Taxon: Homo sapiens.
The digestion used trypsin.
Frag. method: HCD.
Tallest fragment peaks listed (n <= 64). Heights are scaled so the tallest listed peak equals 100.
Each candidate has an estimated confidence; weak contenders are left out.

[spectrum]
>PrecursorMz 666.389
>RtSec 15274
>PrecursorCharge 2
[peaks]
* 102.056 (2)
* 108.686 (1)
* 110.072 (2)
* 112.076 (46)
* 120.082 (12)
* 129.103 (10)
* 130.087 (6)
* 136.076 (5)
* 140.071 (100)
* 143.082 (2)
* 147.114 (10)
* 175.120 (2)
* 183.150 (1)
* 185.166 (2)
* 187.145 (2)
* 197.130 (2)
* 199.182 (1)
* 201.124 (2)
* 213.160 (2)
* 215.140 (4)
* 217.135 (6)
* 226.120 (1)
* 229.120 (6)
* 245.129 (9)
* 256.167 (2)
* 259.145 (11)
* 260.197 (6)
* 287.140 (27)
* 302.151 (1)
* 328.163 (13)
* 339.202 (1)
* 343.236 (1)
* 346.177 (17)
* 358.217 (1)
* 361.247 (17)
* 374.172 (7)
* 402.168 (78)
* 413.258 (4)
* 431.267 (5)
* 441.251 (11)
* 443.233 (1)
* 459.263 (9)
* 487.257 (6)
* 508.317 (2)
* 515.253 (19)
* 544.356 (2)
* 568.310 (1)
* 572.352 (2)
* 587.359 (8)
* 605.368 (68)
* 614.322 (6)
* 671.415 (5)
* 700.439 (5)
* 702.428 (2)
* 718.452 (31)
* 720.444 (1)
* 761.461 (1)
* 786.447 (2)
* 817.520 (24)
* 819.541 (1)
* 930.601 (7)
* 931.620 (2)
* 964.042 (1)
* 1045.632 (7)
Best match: [Acetyl]-PFDLVIPFTIK
Certainty: 0.99
PTMs: acetylation on the N-terminus
Formula: C67H102N12O16
Monoisotopic mass: 1330.7537 Da
Matched intensity: 88%
Bond coverage: 10 of 10
From protein: Filamin-A (FLNA, P21333)
Residues: 1790-1800
Species: Homo sapiens
Fragment matches: 112.08 = a1; 120.08 = Imm-F; 129.10 = y1-H2O; 130.09 = y1-NH3; 140.07 = b1; 147.11 = y1; 185.17 = internal LV-CO; 187.15 = internal TI-CO; 197.13 = internal TI-H2O; 201.12 = internal DL-CO; 213.16 = internal LV; 215.14 = internal TI; 217.14 = internal PF-CO; 229.12 = internal DL; 245.13 = internal PF; 259.15 = a2; 260.20 = y2; 287.14 = b2; 343.24 = y3-H2O; 346.18 = internal PFT; 361.25 = y3; 374.17 = a3; 402.17 = b3; 459.26 = internal IPFT; 487.26 = a4; 508.32 = y4; 515.25 = b4; 587.36 = y5-H2O; 605.37 = y5; 614.32 = b5; 700.44 = y6-H2O; 718.45 = y6; 817.52 = y7; 930.60 = y8; 1045.63 = y9